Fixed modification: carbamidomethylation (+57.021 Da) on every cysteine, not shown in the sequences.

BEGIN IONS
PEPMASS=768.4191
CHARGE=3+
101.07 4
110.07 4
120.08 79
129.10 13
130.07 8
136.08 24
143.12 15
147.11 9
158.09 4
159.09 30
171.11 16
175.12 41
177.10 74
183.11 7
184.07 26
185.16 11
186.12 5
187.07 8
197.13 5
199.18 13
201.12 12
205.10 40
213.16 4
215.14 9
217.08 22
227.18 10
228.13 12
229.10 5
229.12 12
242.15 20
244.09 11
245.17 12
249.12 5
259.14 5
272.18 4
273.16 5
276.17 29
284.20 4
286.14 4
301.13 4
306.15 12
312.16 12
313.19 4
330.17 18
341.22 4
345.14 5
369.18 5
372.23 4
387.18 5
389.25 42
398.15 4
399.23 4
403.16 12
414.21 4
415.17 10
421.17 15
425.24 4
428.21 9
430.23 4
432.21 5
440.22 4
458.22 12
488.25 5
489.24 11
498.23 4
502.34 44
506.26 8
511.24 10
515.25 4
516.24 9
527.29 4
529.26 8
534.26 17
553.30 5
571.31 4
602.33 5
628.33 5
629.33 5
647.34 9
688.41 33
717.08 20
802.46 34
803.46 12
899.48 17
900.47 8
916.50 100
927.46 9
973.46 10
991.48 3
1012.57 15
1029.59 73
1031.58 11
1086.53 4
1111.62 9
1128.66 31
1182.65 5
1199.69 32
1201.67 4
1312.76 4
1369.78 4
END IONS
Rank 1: GFTDLLTDAGLAVLNNWLLTR
Estimated confidence: 99%
Mods: none
Theoretical neutral mass: 2302.2321 Da
Mass error: +1.4 ppm
Bonds covered: 16 of 20
Order taken from the database: G1-F2, T7-G10
Peak annotations: 120.08 = F immonium; 143.12 = GL-CO internal; 158.09 = y(1)-NH3; 159.09 = W immonium; 171.11 = GL internal; 175.12 = y(1); 177.10 = a(2); 185.16 = VL-CO internal; 186.12 = y(3)-H2O²⁺; 187.07 = DA internal; 197.13 = LT-H2O internal; 199.18 = LL-CO internal; 201.12 = DL-CO internal; 205.10 = b(2); 213.16 = VL internal; 215.14 = LT internal; 217.08 = TD internal; 227.18 = LL internal; 228.13 = LN internal; 229.10 = NN internal; 229.12 = DL internal; 242.15 = AGL internal; 244.09 = DAG internal; 249.12 = FT internal; 259.14 = y(2)-NH3; 276.17 = y(2); 284.20 = LAV internal; 301.13 = NW internal; 306.15 = b(3); 312.16 = TDL-H2O internal; 313.19 = AGLA internal; 330.17 = TDL internal; 341.22 = GLAV internal; 345.14 = TDAG internal; 372.23 = y(3)-NH3; 389.25 = y(3); 403.16 = b(4)-H2O; 415.17 = NNW internal; 421.17 = b(4); 502.34 = y(4); 506.26 = a(5); 516.24 = b(5)-H2O; 534.26 = b(5); 629.33 = b(6)-H2O; 647.34 = b(6); 688.41 = y(5); 802.46 = y(6); 899.48 = y(7)-NH3; 916.50 = y(7); 973.46 = b(10)-H2O; 991.48 = b(10); 1012.57 = y(8)-NH3; 1029.59 = y(8); 1128.66 = y(9); 1199.69 = y(10)

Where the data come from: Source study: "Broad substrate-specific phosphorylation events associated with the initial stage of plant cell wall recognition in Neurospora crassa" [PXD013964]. The biological source of the sample is Neurospora crassa. The enzyme used for digestion was trypsin. Instrument of acquisition: Q Exactive.